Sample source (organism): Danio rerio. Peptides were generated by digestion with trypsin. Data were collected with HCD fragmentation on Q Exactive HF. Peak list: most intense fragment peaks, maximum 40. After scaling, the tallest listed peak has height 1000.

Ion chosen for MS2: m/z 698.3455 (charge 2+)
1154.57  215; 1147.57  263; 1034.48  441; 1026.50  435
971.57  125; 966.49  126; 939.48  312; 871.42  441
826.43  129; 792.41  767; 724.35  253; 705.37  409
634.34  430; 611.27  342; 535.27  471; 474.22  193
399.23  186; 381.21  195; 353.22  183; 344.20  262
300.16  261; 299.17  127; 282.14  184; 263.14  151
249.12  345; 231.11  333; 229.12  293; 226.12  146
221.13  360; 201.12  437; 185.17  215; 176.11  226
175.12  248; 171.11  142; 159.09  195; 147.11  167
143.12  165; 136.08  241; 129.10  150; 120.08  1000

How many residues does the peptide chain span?
11 amino acid residues.

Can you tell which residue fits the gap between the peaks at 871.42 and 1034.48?
Gap 163.06: tyrosine (Y), residue mass 163.06.

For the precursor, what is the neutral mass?
Neutral mass: 1394.676 Da; formula: (m/z − 1.00728) × 2.

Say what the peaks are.
imm. F at 120.08, y8 at 1034.48, y7 at 871.42, a2 at 221.13, b2 at 249.12, y5 at 611.27, b2-H2O at 231.11, y9 at 1147.57, b3-H2O at 344.20, y6 at 724.35, imm. Y at 136.08, y1 at 147.11, y1-H2O at 129.10

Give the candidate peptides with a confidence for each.
* FTLYFLGYEDK, 0.99
Likely co-fragmented peptide: EVAVIEQGLQSFSAVSC(+57.02)IR, 3+, precursor 698.36. Ions: y1 at 175.12, b2 at 229.12, b3 at 300.16, b4 at 399.23, y4 at 535.27, y5 at 634.34, y6 at 705.37, y7 at 792.41, b8 at 826.43, y9 at 1026.50, y10 at 1154.57